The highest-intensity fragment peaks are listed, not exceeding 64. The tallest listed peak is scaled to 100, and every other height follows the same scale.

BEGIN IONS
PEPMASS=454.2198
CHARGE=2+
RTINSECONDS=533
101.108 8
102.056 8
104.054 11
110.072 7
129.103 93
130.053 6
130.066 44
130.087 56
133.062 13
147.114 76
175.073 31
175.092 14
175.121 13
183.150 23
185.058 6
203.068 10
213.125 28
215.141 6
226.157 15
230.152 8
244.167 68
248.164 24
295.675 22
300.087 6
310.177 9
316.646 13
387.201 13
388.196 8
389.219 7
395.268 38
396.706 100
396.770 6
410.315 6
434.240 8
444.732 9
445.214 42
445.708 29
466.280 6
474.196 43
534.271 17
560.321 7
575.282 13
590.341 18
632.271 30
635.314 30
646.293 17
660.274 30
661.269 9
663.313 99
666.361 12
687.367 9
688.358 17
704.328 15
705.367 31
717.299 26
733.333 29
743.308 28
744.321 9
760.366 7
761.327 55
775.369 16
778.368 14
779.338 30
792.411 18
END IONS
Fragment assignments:
m/z 101.11: Imm-K
m/z 129.10: y1-H2O
m/z 130.09: y1-NH3
m/z 147.11: y1
m/z 175.07: a2
m/z 185.06: b2-H2O
m/z 203.07: b2
m/z 230.15: y2-H2O
m/z 248.16: y2
m/z 295.68: y4^2
m/z 300.09: b3-H2O
m/z 388.20: y6-NH3^2
m/z 396.71: y6^2
m/z 434.24: y3
m/z 445.21: precursor-H2O^2
m/z 445.71: precursor-NH3^2
m/z 474.20: b4
m/z 590.34: y4
m/z 660.27: b5
m/z 687.37: y5-H2O
m/z 705.37: y5
m/z 733.33: a6
m/z 743.31: b6-H2O
m/z 761.33: b6
m/z 775.37: y6-NH3
m/z 792.41: y6
Best match: DSDRWTK
Certainty: very strong
Mods: none
Chemical formula: C38H58N12O14
Monoisotopic mass: 906.4195 Da
Precursor mass error: +6.1 ppm
Source protein: NTP pyrophosphatase, house-cleaning of non-canonical NTPs (SAMN02745219_02444, A0A1M6IWJ7)
Measured neutral mass: 906.425 Da
Order not fixed by the main ion series: none

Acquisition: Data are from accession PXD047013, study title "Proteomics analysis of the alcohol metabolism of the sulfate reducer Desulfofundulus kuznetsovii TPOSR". The specimen is from Desulfofundulus sp. TPOSR. The sample: strain: TPOSR (DSM 110707); genome: GCF_011393055.1; material: cells; treatment: methanol (20 mM) as electron donor; time: mid-exponential phase. Digestion protease: trypsin. The mass spectrometer used was Orbitrap Exploris 480, with HCD as the fragmentation method.